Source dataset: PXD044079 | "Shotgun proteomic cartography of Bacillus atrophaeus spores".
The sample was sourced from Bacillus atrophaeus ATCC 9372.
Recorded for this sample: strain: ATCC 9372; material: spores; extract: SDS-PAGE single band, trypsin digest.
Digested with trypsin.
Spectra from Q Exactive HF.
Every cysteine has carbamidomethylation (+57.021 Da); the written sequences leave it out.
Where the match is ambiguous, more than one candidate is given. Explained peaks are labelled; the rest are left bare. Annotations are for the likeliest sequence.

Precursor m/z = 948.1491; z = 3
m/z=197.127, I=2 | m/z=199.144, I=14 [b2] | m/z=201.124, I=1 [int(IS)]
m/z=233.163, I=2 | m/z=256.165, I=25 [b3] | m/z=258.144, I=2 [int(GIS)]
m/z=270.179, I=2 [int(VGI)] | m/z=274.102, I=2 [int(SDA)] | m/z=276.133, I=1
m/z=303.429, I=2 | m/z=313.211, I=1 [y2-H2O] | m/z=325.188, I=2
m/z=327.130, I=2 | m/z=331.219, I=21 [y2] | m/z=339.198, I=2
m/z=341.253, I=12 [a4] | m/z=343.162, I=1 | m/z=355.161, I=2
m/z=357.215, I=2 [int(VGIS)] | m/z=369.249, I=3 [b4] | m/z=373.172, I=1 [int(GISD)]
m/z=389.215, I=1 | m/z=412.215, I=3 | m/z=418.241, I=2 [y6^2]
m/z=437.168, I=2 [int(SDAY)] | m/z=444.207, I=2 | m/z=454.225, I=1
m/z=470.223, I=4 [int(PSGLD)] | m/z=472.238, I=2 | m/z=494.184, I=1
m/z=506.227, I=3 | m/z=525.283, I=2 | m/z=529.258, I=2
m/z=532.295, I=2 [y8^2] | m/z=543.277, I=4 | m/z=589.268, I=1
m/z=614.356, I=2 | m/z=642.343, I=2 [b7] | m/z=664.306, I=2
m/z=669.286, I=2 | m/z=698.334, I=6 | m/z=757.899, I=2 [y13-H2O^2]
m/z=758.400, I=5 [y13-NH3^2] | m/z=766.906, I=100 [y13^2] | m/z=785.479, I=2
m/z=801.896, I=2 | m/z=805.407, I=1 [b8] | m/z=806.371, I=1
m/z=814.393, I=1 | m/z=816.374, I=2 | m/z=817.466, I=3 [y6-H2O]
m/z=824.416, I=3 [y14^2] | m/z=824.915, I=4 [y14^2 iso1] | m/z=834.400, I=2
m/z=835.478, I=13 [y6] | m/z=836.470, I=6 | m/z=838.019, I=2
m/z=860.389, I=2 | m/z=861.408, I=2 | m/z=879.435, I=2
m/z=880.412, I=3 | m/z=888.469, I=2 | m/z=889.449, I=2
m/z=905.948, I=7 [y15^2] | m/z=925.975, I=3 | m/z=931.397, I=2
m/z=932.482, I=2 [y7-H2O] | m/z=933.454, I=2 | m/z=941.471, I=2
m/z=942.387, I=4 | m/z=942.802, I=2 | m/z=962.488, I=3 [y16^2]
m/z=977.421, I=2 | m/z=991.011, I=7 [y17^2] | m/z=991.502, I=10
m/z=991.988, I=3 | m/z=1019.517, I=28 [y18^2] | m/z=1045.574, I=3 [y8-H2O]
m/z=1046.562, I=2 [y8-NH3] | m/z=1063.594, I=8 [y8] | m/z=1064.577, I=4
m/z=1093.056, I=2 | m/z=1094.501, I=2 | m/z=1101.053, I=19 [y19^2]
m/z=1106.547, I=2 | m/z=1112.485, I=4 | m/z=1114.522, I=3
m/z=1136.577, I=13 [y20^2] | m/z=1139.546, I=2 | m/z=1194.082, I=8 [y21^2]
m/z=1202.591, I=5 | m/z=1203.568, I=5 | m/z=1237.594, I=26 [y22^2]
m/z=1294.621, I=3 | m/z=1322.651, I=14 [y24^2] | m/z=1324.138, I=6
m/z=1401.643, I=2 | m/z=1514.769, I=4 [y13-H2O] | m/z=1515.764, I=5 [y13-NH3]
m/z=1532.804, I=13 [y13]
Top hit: VVGISDAYGGLYDPSGLDIDYLLDRR
Assignment confidence: 99%
Calculated mass: 2841.4185 Da
Precursor mass error: +2.5 ppm
Explained intensity: 73%
Cleavages seen: 15 of 25
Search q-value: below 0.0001
Neutral mass: 2841.425 Da
Residues whose order the peaks leave open: P14-D18, I19-D20, Y21-D24